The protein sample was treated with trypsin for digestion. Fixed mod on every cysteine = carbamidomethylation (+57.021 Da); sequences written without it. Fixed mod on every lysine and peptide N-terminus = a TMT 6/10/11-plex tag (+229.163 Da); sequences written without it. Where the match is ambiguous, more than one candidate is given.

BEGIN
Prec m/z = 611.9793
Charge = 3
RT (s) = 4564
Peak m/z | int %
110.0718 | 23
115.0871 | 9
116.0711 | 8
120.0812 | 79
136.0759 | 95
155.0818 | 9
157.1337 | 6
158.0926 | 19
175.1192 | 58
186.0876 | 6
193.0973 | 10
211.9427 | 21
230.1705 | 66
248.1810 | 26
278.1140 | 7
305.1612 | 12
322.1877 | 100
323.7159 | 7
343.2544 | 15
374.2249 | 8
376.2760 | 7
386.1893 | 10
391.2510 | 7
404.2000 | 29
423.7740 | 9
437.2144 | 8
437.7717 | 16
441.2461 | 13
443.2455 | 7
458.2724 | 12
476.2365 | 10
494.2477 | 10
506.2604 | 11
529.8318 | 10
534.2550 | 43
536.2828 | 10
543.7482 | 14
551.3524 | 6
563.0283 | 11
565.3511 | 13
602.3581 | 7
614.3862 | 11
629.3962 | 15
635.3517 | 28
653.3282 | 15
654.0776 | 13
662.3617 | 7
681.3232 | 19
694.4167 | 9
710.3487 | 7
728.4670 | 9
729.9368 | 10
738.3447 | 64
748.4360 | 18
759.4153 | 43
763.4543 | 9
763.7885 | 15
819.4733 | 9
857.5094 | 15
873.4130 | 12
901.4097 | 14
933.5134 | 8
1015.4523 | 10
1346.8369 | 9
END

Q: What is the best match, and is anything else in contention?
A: GSCFGYNALVVDFR, very high

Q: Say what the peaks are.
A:
120.0812,immonium F
136.0759,immonium Y
158.0926,y1-NH3+
175.1192,y1+
186.0876,internal NA
230.1705,whole tag
278.1140,internal YN
305.1612,y2-NH3+
322.1877,y2+
374.2249,b2+
437.2144,y3+
506.2604,a3+
534.2550,b3+
536.2828,y4+
635.3517,y5+
653.3282,a4+
681.3232,b4+
710.3487,a5+
738.3447,b5+
748.4360,y6+
819.4733,y7+
873.4130,a6+
901.4097,b6+
933.5134,y8+
1015.4523,b7+

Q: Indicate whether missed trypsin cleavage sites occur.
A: There are none.